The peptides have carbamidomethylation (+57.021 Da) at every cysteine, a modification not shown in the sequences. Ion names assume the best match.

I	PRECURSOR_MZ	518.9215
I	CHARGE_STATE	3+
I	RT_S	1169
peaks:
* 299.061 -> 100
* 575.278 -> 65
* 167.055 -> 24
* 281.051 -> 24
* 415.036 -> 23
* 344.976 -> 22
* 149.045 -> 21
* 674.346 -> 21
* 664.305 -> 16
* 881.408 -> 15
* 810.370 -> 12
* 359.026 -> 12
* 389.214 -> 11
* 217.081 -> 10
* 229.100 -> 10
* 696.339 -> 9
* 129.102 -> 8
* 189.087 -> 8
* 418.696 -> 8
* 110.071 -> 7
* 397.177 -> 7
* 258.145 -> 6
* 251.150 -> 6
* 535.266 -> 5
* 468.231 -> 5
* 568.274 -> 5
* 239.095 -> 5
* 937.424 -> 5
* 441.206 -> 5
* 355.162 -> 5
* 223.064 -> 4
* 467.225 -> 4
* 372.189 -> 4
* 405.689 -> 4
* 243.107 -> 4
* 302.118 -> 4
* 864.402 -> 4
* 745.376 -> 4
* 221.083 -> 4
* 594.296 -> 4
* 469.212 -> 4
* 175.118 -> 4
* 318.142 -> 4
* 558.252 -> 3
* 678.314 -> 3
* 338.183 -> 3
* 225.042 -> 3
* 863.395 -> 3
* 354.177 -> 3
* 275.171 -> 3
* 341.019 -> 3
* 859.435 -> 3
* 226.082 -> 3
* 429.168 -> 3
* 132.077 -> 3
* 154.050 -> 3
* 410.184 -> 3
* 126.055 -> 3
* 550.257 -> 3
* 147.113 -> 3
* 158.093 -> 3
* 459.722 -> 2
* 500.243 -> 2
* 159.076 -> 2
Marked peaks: 575.278 [y5] | 674.346 [y6] | 881.408 [b8] | 810.370 [b7] | 389.214 [y3] | 217.081 [b2] | 129.102 [y1-H2O] | 189.087 [a2] | 110.071 [imm H] | 397.177 [b7-NH3^2] | 258.145 [y2-NH3] | 568.274 [b5] | 441.206 [b8^2] | 467.225 [b4] | 372.189 [y3-NH3] | 405.689 [b7^2] | 745.376 [y7] | 558.252 [y5-NH3] | 678.314 [b6-H2O] | 863.395 [b8-H2O] | 275.171 [y2] | 859.435 [y8] | 550.257 [b5-H2O] | 147.113 [y1] | 500.243 [y4-H2O]
Ranking:
1. SELHTQNAVGENQK (0.99)
Modified residues: none
Molecular formula: C63H103N21O25
Precursor error: -0.5 ppm
Intensity explained: 37%
Backbone bonds with an ion: 10 of 13
From protein: Contactin associated protein 4 (Predicted) (Cntnap4, A6IZC7)
Protein positions: 1293-1306
Protein's organism: Rattus norvegicus
Precursor neutral mass: 1553.743 Da

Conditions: The study covers Mus musculus and Rattus norvegicus. Digestion protease: trypsin.